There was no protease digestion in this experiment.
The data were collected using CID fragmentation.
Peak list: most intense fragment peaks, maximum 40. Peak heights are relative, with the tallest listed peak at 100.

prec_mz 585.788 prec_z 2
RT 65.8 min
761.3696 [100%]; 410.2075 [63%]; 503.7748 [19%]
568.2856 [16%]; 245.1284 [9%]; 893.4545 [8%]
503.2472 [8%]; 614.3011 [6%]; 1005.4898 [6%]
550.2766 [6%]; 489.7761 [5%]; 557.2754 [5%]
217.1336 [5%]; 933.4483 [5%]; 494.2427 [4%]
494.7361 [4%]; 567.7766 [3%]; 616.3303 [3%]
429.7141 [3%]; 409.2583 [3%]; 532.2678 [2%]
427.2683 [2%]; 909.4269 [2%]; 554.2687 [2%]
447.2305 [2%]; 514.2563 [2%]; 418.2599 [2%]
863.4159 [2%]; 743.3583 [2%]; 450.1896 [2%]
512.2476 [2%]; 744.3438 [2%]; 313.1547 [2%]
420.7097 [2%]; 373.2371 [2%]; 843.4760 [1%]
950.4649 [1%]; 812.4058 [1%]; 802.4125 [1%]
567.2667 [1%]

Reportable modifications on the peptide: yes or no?
No, nothing to report.

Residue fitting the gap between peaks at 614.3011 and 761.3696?
Measured gap 147.0685 versus residue mass 147.0684: a match to phenylalanine (F).

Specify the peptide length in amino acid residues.
Number of residues: 9.

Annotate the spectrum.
[(217.1336, "internal-FP-CO"), (245.1284, "internal-FP"), (313.1547, "y2"), (410.2075, "y3"), (420.7097, "b7-H2O++"), (429.7141, "b7++"), (494.2427, "b8-H2O++"), (494.7361, "b8-NH3++"), (503.2472, "b8++"), (557.2754, "y4"), (614.3011, "b5"), (743.3583, "b6-H2O"), (744.3438, "b6-NH3"), (761.3696, "b6"), (1005.4898, "b8")]

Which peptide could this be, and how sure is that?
{"RQNNTFPFF": "99%"}

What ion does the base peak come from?
m/z 761.3696 corresponds to b6, i.e. the first 6 residues (RQNNTF), charge 1+.